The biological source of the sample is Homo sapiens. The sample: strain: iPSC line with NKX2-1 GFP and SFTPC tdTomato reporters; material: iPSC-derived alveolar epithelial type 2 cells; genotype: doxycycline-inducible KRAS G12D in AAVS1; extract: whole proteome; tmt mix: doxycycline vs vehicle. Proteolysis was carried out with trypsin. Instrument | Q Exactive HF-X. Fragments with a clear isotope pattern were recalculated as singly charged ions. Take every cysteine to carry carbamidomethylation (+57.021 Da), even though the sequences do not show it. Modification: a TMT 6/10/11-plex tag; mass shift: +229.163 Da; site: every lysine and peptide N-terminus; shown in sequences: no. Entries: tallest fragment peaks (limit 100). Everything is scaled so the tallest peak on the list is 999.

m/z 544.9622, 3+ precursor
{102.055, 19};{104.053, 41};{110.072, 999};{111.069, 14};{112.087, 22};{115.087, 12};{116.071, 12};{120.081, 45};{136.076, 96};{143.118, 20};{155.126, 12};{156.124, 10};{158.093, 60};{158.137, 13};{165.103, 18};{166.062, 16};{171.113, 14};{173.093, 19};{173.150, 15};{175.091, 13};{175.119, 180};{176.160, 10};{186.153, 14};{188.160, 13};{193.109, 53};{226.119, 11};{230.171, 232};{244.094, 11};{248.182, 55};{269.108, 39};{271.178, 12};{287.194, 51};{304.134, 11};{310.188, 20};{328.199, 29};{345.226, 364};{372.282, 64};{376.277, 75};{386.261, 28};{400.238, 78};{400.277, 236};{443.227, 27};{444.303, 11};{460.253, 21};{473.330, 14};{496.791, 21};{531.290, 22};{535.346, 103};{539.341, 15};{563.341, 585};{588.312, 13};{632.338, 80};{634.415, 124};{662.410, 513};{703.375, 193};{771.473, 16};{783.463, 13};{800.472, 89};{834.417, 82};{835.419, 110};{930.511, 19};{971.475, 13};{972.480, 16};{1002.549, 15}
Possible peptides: {"GLYVHMATADGLR": "confident"}
Formula: C69[13C]4H118N19[15N]O20S
Bonds covered: 11 of 12
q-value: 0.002
Protein match: Neutral alpha-glucosidase AB (GANAB, Q14697)
Residues: 576-588
Organism: Homo sapiens
What each peak is:
110.07 Imm-H
563.34 b3
662.41 b4
345.23 y3
400.28 b2
230.17 tag ion
703.38 y7
175.12 y1
634.42 a4
535.35 a3
136.08 Imm-Y
834.42 y8
632.34 y6
400.24 b5^2
372.28 a2
158.09 y1-NH3
287.19 b1
104.05 Imm-M
269.11 internal HM
328.20 y3-NH3
443.23 y4-NH3
112.09 Imm-R-NH3
531.29 y5
460.25 y4
143.12 internal GL-CO
173.09 internal AT
930.51 b6
171.11 internal GL
971.48 y9
271.18 y2-NH3
244.09 internal ADG
304.13 internal MAT